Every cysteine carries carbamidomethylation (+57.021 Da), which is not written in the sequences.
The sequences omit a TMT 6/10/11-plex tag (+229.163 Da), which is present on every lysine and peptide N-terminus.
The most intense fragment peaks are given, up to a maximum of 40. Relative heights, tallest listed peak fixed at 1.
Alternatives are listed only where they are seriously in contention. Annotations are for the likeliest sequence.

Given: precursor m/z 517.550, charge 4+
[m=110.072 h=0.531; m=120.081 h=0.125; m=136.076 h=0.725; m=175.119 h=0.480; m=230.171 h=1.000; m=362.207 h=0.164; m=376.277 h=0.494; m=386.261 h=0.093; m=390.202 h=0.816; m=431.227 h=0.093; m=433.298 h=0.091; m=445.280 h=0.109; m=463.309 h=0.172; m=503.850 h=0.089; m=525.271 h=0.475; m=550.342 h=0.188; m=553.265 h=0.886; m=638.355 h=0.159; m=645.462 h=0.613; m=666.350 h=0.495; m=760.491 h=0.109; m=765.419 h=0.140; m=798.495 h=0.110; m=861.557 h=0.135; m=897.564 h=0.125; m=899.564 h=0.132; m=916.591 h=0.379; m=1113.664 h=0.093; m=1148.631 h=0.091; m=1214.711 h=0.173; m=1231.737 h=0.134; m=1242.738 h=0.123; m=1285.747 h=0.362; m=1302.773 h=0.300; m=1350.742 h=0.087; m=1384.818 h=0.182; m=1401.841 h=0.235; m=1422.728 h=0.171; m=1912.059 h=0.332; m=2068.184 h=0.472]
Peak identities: 175.119 y1 +R, 645.462 y3 +LK, 760.491 y4 +D, 916.591 y5 +R, 1231.737 y8 +TVD, 1302.773 y9 +A, 1401.841 y10 +V, 390.202 b1 +C, 553.265 b2 +Y, 666.350 b3 +I, 765.419 b4 +V, 1422.728 b10, 899.564 y5-17, 1113.664 y7-17, 1214.711 y8-17, 1285.747 y9-17, 1384.818 y10-17, 362.207 a1, 525.271 a2, 638.355 a3, 136.076 immonium Y, 230.171 whole tag
Rank 1: CYIVATVDRDLKR [0.99]
Molecular formula: C85[13C]8H157N23[15N]2O25S
Matched intensity: 70%
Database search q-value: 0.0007
From protein: rRNA-processing protein FCF1 homolog (FCF1, Q9Y324)
Protein positions: 154-166
Observed mass: 2066.171 Da

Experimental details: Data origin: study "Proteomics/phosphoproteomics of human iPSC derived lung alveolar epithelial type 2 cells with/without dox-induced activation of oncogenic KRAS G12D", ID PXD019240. Material from Homo sapiens was analysed. Sample conditions: strain: iPSC line with NKX2-1 GFP and SFTPC tdTomato reporters; material: iPSC-derived alveolar epithelial type 2 cells; genotype: doxycycline-inducible KRAS G12D in AAVS1; extract: whole proteome; tmt mix: doxycycline vs vehicle. Proteins were cut into peptides with trypsin. Analysis was carried out on Q Exactive HF-X. These are deconvoluted peaks, so an ion of higher charge, the precursor included, can appear at its 1+ m/z.